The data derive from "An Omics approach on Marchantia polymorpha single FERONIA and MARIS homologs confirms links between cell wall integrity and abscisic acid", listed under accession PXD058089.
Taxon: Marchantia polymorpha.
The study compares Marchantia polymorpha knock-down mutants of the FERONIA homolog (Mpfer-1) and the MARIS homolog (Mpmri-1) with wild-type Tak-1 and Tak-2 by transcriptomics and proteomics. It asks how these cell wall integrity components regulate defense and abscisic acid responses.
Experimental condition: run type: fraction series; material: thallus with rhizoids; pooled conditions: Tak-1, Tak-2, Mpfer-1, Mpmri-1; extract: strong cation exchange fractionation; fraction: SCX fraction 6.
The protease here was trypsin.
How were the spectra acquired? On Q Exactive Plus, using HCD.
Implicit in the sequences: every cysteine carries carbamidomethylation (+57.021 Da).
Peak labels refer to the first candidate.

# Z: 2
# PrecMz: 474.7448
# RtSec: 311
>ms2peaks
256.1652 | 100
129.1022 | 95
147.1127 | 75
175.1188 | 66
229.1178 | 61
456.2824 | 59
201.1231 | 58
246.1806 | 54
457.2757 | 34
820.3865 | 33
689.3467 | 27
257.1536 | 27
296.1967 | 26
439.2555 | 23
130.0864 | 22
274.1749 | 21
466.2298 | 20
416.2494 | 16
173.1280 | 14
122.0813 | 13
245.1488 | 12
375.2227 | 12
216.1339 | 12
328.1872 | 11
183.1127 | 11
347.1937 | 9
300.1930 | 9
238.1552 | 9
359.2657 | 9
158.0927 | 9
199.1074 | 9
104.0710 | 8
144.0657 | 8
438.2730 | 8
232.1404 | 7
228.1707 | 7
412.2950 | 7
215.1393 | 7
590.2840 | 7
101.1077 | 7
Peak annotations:
m/z 147.11: y1+
m/z 347.19: y3+
m/z 590.28: y5+
m/z 689.35: y6+
m/z 820.39: y7+
m/z 129.10: y1-H2O+
m/z 130.09: y1-NH3+
m/z 101.11: a1+
m/z 466.23: precursor-NH3++
Peptide matches:
#1 KMVQDAEK (confident, 98%)
Backbone bonds with an ion: 5 of 7
Protein match: Uncharacterized protein (AXG93_3506s1130, A0A176VKF2)
Organism: Marchantia polymorpha
Precursor neutral mass: 947.475 Da
Termini: one end was not made by the enzyme
Stretches of unproven order: Q4-D5, A6-E7